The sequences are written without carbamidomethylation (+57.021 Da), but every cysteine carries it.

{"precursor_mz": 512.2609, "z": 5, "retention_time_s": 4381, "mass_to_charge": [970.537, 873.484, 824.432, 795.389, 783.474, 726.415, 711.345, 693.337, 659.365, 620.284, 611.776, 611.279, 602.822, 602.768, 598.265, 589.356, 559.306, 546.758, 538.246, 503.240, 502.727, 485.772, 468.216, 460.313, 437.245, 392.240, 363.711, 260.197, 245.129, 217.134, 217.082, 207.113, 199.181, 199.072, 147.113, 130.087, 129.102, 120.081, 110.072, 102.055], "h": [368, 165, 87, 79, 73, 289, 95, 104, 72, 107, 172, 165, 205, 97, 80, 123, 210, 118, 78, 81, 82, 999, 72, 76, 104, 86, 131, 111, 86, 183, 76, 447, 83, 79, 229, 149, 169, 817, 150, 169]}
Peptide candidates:
1. QSQHDKIDASELSFPFHESILK isolated at M+1 (90%)
Mods: none
Theoretical neutral mass: 2555.2656 Da
Share of listed intensity explained: 83%
Protein: Lamina-associated polypeptide 2, isoform alpha (TMPO, P42166)
Observed mass: 2556.268 Da (M+1 peak)
Peak identities:
  485.77 y8^2
  120.08 immonium F
  970.54 y8
  726.42 y6
  147.11 y1
  559.31 y9^2
  602.82 y10^2
  217.13 internal FP-CO
  611.78 b11-NH3^2
  102.06 immonium E
  129.10 y1-H2O
  611.28 b11-H2O^2
  873.48 y7
  110.07 immonium H
  130.09 y1-NH3
  363.71 y6^2
  589.36 y5
  546.76 b10-H2O^2
  260.20 y2
  620.28 b11^2
  437.25 y7^2
  711.35 internal PFHESI
  245.13 internal FP
  503.24 b9-H2O^2
  598.27 internal PFHES
  199.07 b2-NH3
  217.08 internal SE
  460.31 y4
  468.22 b8-NH3^2
  659.37 y11^2

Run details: The sample analysed here came from Homo sapiens. Sample details: material: bladder tissue; method: LC-MS/MS, Q Exactive HF. Peptides were produced with trypsin as the protease. Frag. method: HCD.